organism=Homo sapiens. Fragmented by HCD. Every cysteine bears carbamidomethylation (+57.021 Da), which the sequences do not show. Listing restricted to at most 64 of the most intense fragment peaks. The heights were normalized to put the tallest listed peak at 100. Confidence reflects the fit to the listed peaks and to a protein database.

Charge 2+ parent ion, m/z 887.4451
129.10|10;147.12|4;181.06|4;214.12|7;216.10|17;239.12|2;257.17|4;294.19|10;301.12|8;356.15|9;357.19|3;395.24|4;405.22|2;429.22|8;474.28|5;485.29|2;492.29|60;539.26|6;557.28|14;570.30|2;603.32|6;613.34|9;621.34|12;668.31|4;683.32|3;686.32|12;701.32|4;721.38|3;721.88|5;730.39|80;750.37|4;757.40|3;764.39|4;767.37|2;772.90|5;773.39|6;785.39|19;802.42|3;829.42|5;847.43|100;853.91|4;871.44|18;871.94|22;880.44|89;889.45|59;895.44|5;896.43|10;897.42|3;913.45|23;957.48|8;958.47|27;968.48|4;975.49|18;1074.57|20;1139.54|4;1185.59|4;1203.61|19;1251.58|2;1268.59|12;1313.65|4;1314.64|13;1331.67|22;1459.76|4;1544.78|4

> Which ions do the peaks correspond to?
y1: 147.12
y2: 294.19
y3: 395.24
y4: 492.29
y5: 621.34
y7: 847.43
y8: 975.49
y9: 1074.57
y10: 1203.61
y11: 1331.67
y12: 1459.76
y12++: 730.39
y1-H2O: 129.10
y4-H2O: 474.28
y5-H2O: 603.32
y7-H2O: 829.42
y8-H2O: 957.48
y8-NH3: 958.47
y10-H2O: 1185.59
y11-H2O: 1313.65
y11-NH3: 1314.64
y12-H2O++: 721.38
y12-NH3++: 721.88
int KQ: 257.17
int PEE: 356.15
int QEV: 357.19
int PEEPTF: 701.32

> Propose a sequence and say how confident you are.
QWKQEVQPEEPTFK [firm, 99%]